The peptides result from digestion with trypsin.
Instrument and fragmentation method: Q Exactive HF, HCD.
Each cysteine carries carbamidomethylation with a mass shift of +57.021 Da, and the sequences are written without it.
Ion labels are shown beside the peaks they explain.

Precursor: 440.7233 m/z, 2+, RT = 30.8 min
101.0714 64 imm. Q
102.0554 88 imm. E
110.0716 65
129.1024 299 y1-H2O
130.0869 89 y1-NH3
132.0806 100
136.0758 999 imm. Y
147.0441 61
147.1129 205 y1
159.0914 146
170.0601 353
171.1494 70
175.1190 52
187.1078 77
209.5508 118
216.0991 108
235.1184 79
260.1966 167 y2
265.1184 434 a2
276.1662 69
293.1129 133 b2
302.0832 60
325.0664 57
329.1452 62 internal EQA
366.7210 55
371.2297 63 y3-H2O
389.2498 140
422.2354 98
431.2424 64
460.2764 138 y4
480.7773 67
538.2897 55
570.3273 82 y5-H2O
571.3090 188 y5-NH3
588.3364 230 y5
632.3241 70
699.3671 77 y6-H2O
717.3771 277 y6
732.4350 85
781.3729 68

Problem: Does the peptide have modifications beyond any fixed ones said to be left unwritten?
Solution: No modification to report.

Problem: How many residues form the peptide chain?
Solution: It contains 7 residues.

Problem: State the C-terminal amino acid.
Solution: Lysine, K.

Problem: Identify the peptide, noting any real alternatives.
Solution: YEQAELK
Confidence: 99%

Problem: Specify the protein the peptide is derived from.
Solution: DUF2179 domain-containing protein (BSQ49_06565, A0A3Q8CCB2, Liquorilactobacillus hordei), residues 256 to 262.

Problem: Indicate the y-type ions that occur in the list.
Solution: y1, y2, y4, y5 and y6.